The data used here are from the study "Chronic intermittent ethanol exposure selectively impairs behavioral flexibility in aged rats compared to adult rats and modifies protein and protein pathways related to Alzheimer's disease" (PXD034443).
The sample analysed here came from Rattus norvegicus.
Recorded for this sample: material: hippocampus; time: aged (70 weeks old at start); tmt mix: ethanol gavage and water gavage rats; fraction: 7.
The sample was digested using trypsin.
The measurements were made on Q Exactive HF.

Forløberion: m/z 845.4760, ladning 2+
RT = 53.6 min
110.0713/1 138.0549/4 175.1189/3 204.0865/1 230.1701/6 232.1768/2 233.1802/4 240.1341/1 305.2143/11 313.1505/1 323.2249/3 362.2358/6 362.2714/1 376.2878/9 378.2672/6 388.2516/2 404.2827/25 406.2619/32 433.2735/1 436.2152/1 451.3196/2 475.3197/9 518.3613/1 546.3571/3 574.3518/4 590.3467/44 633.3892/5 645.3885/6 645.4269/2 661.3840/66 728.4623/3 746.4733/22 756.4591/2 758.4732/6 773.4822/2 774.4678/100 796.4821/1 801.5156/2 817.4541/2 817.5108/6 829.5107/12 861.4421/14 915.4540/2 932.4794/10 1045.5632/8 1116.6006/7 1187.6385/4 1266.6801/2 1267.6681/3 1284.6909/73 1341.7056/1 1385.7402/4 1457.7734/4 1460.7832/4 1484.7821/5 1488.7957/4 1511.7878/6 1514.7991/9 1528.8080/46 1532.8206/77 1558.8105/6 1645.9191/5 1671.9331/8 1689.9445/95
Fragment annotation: 175.1189 -> y1 +R, 436.2152 -> y4 +SSS, 861.4421 -> y8, 932.4794 -> y9 +A, 1045.5632 -> y10 +L, 1116.6006 -> y11 +A, 1187.6385 -> y12 +A, 1284.6909 -> y13 +P, 406.2619 -> b1 +(tmtpro)-T, 574.3518 -> b3 +PA, 645.3885 -> b4 +A, 758.4732 -> b5 +L, 829.5107 -> b6 +A, 915.4540 -> y9-NH3, 1266.6801 -> y13-H2O, 1267.6681 -> y13-NH3, 378.2672 -> a1, 475.3197 -> a2, 546.3571 -> a3, 801.5156 -> a6, 1689.9445 -> parent, 240.1341 -> internal PAA, 313.1505 -> internal PTN, 305.2143 -> cleaved tag
Rank 1: (tmtpro)-TPAALAPTNLSSSR
Estimated probability: 0.99
PTMs: a TMTpro tag on the N-terminus
Precursor mass error: -0.4 ppm
Explained intensity: 39%
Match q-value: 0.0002
Measured neutral mass: 1688.937 Da
Stretches of unproven order: P7-L10